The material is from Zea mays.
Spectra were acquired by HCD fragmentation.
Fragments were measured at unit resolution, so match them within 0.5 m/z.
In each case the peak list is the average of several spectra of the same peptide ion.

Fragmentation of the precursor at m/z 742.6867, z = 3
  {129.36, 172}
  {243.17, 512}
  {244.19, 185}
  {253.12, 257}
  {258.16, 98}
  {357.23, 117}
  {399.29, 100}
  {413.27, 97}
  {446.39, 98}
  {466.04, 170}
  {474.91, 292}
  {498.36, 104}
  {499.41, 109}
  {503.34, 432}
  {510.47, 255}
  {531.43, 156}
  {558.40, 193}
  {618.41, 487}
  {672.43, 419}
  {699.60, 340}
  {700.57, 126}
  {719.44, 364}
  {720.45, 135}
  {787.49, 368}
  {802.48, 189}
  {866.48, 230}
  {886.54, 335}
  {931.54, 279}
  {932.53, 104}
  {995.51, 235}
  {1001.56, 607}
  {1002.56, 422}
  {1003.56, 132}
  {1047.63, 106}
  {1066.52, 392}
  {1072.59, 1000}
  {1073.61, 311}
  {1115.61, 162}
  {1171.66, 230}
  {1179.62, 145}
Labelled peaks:
446.39  y4
503.34  y5 +G
618.41  y6 +N[Deamidated]
719.44  y7 +T
866.48  y8 +M[Oxidation]
995.51  y9 +E
498.36  y9++
1066.52  y10 +A
1179.62  y11 +L
253.12  b2 +DH
474.91  b8++
1047.63  b9 +V
802.48  b7-NH3
931.54  b8-NH3
720.45  y7 M+1
932.53  b8-NH3 M+1
Putative peptide: DHNKPVQEVLAEM[Oxidation]TN[Deamidated]GGVDR [99%]
Theoretical neutral mass: 2225.0383 Da
Bond coverage: 10 of 19
From protein: Alcohol dehydrogenase 1 (ADH1, P00333)
Position in protein: 248-267
Organism: Zea mays